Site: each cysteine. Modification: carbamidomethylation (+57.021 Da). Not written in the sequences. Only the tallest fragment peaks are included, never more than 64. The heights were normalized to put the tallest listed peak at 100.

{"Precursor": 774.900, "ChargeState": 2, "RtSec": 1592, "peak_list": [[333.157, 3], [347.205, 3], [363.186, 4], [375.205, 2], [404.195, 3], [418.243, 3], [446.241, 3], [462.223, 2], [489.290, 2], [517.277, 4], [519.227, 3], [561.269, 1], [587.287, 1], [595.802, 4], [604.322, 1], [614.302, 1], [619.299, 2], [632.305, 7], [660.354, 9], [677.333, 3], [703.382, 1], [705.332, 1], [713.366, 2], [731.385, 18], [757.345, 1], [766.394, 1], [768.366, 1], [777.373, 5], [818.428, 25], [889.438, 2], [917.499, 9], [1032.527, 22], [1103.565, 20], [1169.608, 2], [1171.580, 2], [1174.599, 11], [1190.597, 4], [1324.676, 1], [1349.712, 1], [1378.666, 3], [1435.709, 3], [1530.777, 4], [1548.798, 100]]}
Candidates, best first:
#1 IGGFAADVSAPTVSEK (confidence 99%)
Calculated monoisotopic mass: 1547.7831 Da | Cleavages seen: 9 of 15 | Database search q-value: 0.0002 | Protein's organism: Phytophthora nicotianae | Stretches of unproven order: G3-F4, S9-A10, P11-V13, S14-K16
Marked peaks: internal GGFA = 333.157, y3 = 363.186, b4 = 375.205, a5 = 418.243, b5 = 446.241, b6 = 517.277, b7-H2O = 614.302, b7 = 632.305, y6 = 660.354, a8 = 703.382, b8-H2O = 713.366, b8 = 731.385, parent-NH3++ = 766.394, y8 = 818.428, b10 = 889.438, y9 = 917.499, y10 = 1032.527, y11 = 1103.565, y12 = 1174.599, y14 = 1378.666, y15 = 1435.709, parent = 1548.798

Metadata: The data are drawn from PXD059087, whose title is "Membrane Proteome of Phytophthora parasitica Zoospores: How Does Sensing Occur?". The biological source of the sample is Phytophthora nicotianae. Proteins were proteolysed with trypsin. The mass spectrometer was timsTOF Pro.